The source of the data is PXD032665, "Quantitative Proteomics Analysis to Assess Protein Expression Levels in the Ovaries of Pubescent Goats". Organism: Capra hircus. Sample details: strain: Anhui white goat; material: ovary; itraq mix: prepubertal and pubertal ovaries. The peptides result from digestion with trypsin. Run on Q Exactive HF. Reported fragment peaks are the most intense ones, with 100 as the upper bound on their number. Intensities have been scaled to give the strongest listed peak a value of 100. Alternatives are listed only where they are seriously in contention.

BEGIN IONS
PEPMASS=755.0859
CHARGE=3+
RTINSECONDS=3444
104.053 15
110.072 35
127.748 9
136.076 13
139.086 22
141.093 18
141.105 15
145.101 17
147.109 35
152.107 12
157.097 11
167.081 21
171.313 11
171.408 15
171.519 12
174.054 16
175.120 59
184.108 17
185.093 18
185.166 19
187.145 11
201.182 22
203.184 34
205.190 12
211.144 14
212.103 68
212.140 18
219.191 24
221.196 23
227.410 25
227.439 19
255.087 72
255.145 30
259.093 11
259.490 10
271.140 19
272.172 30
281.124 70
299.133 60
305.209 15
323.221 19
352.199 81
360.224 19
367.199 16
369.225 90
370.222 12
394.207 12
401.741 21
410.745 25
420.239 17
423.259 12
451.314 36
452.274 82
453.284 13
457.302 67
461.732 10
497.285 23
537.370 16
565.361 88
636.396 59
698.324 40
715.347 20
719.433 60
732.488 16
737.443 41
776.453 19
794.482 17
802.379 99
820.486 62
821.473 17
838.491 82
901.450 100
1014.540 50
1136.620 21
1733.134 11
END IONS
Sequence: [iTRAQ8plex]-FLATTPNSLLVSW[Dioxidation]QPPR (confidence 90%)
Modified residues: an iTRAQ 8-plex tag on the N-terminus and dioxidation on W13
Error: +1.9 ppm
Matched intensity: 58%
Backbone bonds with an ion: 14 of 16
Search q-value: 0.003
From protein: Fibronectin (FN1, A0A8C2PDG4)
Species: Capra hircus
Observed mass: 2262.236 Da
Marked peaks: y1 at 175.12, internal PN-28 at 184.11, internal PN at 212.10, y2-17 at 255.15, y2 at 272.17, internal PNS-18 at 281.12, internal PNS at 299.13, tag ion at 305.21, y3-17 at 352.20, y3 at 369.23, b1 at 452.27, y4 at 497.29, a2 at 537.37, b2 at 565.36, b3 at 636.40, y5-17 at 698.32, y5 at 715.35, b4-18 at 719.43, b4 at 737.44, y6 at 802.38, b5-18 at 820.49, b5 at 838.49, y7 at 901.45, y8 at 1014.54, b8 at 1136.62